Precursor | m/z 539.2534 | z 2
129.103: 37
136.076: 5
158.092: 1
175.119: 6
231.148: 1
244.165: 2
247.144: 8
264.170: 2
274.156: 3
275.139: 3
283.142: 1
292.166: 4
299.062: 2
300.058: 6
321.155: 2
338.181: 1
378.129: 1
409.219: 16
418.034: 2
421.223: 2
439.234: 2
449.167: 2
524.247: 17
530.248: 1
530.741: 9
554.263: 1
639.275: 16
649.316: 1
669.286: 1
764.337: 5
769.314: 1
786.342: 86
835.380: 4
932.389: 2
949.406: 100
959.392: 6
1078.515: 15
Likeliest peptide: KYFDDAYR
Probability correct: 0.99
Alternative assignments: none close
Matched intensity: 76%; Bonds covered: 7 of 7; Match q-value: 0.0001; Measured neutral mass: 1076.492 Da; Order taken from the database: none
Identified fragments:
* 175.119 = y1+ +R
* 338.181 = y2+ +Y
* 409.219 = y3+ +A
* 524.247 = y4+ +D
* 639.275 = y5+ +D
* 786.342 = y6+ +F
* 949.406 = y7+ +Y
* 292.166 = b2+ +KY
* 439.234 = b3+ +F
* 554.263 = b4+ +D
* 669.286 = b5+ +D
* 158.092 = y1-NH3+
* 321.155 = y2-NH3+
* 769.314 = y6-NH3+
* 274.156 = b2-H2O+
* 275.139 = b2-NH3+
* 421.223 = b3-H2O+
* 264.170 = a2+
* 530.248 = prec-H2O++
* 530.741 = prec-NH3++
* 378.129 = internal FDD
* 449.167 = internal FDDA
* 136.076 = Imm-Y

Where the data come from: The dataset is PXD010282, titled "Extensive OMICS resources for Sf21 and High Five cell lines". Species listed for the study: Spodoptera frugiperda and Trichoplusia ni. Sample conditions: strain: High Five; material: cells; extract: tryptic peptides, high pH reversed-phase prefractionated; method: MaxQuant Andromeda peak list, HCD FTMS. The proteins underwent trypsin digestion. The software merged each recognised isotope cluster into one peak at charge 1.